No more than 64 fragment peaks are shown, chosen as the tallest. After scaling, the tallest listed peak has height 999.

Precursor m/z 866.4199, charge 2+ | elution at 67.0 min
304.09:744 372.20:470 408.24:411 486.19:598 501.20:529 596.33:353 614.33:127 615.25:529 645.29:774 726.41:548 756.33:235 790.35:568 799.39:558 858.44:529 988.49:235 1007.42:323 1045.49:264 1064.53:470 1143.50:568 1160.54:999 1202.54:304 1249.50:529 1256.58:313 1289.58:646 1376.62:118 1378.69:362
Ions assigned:
- 304.09: internal DGM
- 645.29: y11++
- 726.41: y6
- 988.49: y8
- 1160.54: y10
- 1289.58: y11
- 1376.62: y12
Matches:
#1 ELLSEDGMMIIEHSK | 90%
Bond coverage: 5 of 14
Measured neutral mass: 1730.825 Da
Residues the ladder does not order: E1-L3, D6-G7, I10-K15

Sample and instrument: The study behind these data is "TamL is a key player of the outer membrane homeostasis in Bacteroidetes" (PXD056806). Source species: Flavobacterium johnsoniae. Conditions of this sample: medium: CYE medium. Enzyme: trypsin. Mass spectrometer: timsTOF Pro.